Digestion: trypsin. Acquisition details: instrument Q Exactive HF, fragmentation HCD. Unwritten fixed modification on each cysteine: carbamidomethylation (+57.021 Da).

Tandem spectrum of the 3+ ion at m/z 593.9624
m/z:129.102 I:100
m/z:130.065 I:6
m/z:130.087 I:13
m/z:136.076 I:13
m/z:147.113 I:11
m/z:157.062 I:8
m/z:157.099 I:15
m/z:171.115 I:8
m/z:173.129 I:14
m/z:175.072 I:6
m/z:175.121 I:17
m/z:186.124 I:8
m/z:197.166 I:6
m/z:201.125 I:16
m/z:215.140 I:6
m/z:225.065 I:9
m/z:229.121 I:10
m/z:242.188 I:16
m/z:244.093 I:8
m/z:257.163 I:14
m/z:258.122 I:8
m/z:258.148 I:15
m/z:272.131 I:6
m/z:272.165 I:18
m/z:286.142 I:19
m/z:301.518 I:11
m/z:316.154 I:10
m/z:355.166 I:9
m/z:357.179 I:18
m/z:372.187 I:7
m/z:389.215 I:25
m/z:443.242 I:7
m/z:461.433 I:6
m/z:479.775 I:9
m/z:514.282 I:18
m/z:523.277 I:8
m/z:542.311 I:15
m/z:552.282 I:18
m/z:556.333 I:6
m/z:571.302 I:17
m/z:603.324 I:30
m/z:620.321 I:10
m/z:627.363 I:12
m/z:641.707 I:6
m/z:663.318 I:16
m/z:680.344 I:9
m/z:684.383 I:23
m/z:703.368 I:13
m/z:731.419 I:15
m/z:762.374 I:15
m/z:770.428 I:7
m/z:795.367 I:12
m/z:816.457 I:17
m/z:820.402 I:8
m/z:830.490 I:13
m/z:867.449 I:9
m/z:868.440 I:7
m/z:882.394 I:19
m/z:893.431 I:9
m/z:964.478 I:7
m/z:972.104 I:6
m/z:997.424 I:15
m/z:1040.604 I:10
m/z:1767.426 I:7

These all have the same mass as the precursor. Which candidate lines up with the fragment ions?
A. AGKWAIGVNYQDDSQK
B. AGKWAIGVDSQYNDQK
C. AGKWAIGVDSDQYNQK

Option C: AGKWAIGVDSDQYNQK.

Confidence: 0.99
Peak labels:
* 129.102 = y1-H2O
* 130.087 = y1-NH3
* 136.076 = imm(Y)
* 147.113 = y1
* 257.163 = b3
* 258.148 = y2-NH3
* 372.187 = y3-NH3
* 389.215 = y3
* 443.242 = b4
* 514.282 = b5
* 552.282 = y4
* 627.363 = b6
* 663.318 = y5-NH3
* 680.344 = y5
* 684.383 = b7
* 762.374 = y13++
* 795.367 = y6
* 882.394 = y7
* 997.424 = y8